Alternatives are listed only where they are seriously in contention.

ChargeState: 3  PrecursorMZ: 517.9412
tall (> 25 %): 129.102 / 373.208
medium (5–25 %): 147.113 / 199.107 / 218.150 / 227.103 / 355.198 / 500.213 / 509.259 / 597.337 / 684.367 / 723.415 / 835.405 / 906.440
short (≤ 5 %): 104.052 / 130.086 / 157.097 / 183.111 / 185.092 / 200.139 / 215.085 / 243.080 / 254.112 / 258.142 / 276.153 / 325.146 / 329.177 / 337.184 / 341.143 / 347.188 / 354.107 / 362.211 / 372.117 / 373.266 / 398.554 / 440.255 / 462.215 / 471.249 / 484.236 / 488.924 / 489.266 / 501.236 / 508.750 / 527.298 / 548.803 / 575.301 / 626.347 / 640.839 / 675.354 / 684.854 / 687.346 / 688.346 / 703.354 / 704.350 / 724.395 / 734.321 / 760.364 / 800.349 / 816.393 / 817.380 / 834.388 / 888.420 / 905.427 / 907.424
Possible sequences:
#1 SPSSPASSKPVSPPAR: very likely, 90%
Modified residues: none
Formula: C66H110N20O23
Mass error: -2.3 ppm
Matched intensity: 17%
Backbone bonds with an ion: 7 of 15
Species: Akkermansia muciniphila
Residues the ladder does not order: S1-P2, A6-K9, P10-V11, P13-R16
Peak annotations: a2 (157.10) | b2 (185.09) | b3-H2O (254.11) | b4-H2O (341.14) | y7 2+ (362.21) | y4 (440.26) | y5 (527.30) | y11 2+ (548.80) | y12 2+ (597.34) | y13 2+ (640.84) | y14-H2O 2+ (675.35) | y14 2+ (684.37) | y7 (723.42)

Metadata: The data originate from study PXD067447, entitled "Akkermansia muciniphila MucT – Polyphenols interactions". Species: Akkermansia muciniphila ATCC BAA-835. Proteins were subjected to digestion with trypsin. Run on Orbitrap Exploris 480, fragmented with HCD.